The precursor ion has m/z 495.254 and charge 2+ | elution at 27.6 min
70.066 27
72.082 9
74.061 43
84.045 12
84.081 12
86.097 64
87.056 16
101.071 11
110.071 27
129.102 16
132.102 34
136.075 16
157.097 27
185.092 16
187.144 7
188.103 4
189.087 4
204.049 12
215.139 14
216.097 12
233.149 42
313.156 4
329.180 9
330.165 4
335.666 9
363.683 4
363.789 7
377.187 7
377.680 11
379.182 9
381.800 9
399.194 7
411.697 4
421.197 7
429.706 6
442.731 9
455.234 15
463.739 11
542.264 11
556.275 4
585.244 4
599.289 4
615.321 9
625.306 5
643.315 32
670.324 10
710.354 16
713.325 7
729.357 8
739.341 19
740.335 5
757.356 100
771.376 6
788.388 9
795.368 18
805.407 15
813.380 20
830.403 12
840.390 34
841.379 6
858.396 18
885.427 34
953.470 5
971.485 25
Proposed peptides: {"SPNRSTNTL": "99%"}
PTMs: none | Elemental formula: C39H68N14O16 | Calculated monoisotopic mass: 988.4938 Da | Cleavages seen: 6 of 8 | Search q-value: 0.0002 | Source protein: DNA damage-induced apoptosis suppressor protein (DDIAS, Q8IXT1) | Species: Homo sapiens | Residues whose order the peaks leave open: S1-P2, N3-R4
Matched peaks: 132.102 -> y1 +L, 233.149 -> y2 +T, 805.407 -> y7, 185.092 -> b2 +SP, 455.234 -> b4 +NR, 542.264 -> b5 +S, 643.315 -> b6 +T, 757.356 -> b7 +N, 379.182 -> b7++, 858.396 -> b8 +T, 429.706 -> b8++, 215.139 -> y2-H2O, 329.180 -> y3-H2O, 330.165 -> y3-NH3, 788.388 -> y7-NH3, 885.427 -> y8-NH3, 442.731 -> y8-H2O++, 625.306 -> b6-H2O, 313.156 -> b6-H2O++, 739.341 -> b7-H2O, 740.335 -> b7-NH3, 840.390 -> b8-H2O, 841.379 -> b8-NH3, 421.197 -> b8-NH3++, 157.097 -> a2, 615.321 -> a6, 729.357 -> a7, 830.403 -> a8, 188.103 -> internal TN-CO, 189.087 -> internal ST, 216.097 -> internal TN, 670.324 -> internal PNRSTN, 70.066 -> immonium P, 74.061 -> immonium T, 86.097 -> immonium L/I, 87.056 -> immonium N

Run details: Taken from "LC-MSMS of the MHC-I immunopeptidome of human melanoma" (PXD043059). This one is from Homo sapiens. Sample details: extract: MHC class I immunoprecipitated peptides. Digestion: none; peptides measured without protease treatment. Instrument = orbitrap.